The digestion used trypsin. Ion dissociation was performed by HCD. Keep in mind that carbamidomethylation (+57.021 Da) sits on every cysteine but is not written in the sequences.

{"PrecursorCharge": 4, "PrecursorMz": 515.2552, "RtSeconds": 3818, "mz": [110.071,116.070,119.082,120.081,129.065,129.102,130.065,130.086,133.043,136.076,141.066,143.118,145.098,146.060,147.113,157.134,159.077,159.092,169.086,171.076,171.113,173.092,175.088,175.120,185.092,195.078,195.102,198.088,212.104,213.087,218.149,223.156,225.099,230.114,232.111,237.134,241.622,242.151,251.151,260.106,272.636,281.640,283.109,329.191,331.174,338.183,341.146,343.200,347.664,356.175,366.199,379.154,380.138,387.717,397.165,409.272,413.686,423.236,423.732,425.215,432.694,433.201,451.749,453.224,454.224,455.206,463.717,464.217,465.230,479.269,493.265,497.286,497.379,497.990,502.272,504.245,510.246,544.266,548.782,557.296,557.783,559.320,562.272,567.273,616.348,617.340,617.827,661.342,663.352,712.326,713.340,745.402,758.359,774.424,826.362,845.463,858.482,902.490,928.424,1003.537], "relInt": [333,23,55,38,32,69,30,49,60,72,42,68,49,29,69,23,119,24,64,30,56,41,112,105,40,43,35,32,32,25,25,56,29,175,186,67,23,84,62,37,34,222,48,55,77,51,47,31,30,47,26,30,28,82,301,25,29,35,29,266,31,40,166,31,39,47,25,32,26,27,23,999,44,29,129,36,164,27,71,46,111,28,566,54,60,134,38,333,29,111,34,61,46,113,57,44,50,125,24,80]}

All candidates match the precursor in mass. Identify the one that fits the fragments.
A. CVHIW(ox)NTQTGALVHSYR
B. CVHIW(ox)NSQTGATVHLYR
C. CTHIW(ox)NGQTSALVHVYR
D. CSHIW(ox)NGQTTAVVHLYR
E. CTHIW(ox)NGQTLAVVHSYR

A, which is CVHIW(ox)NTQTGALVHSYR. Matched b and y ions by option: 22 for A, 8 for B, 2 for C, 2 for D and 7 for E.

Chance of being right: 0.90
Fragment annotation:
| m/z | ion |
|---|---|
| 110.071 | immonium H |
| 129.065 | GA internal |
| 133.043 | a(1) |
| 136.076 | immonium Y |
| 141.066 | TG-H2O internal |
| 159.077 | TG internal |
| 159.092 | immonium W |
| 175.120 | y(1) |
| 212.104 | TQ-H2O internal |
| 223.156 | HI-CO internal |
| 225.099 | HS internal |
| 230.114 | TQ internal |
| 232.111 | a(2) |
| 237.134 | VH internal |
| 242.151 | GAL internal |
| 251.151 | HI internal |
| 260.106 | b(2) |
| 272.636 | y(4)-H2O 2+ |
| 281.640 | y(4) 2+ |
| 331.174 | y(5) 2+ |
| 338.183 | y(2) |
| 343.200 | TGAL internal |
| 347.664 | b(5)-H2O 2+ |
| 379.154 | b(3)-H2O |
| 387.717 | y(6) 2+ |
| 397.165 | b(3) |
| 413.686 | b(6) 2+ |
| 423.236 | y(7) 2+ |
| 425.215 | y(3) |
| 451.749 | y(8) 2+ |
| 453.224 | HIW(ox) internal |
| 455.206 | b(7)-H2O 2+ |
| 464.217 | b(7) 2+ |
| 493.265 | y(9)-H2O 2+ |
| 502.272 | y(9) 2+ |
| 510.246 | b(4) |
| 544.266 | y(4)-H2O |
| 557.296 | y(10)-H2O 2+ |
| 557.783 | y(10)-NH3 2+ |
| 562.272 | y(4) |
| 661.342 | y(5) |
| 712.326 | b(5) |
| 774.424 | y(6) |
| 826.362 | b(6) |
| 845.463 | y(7) |
| 902.490 | y(8) |
| 1003.537 | y(9) |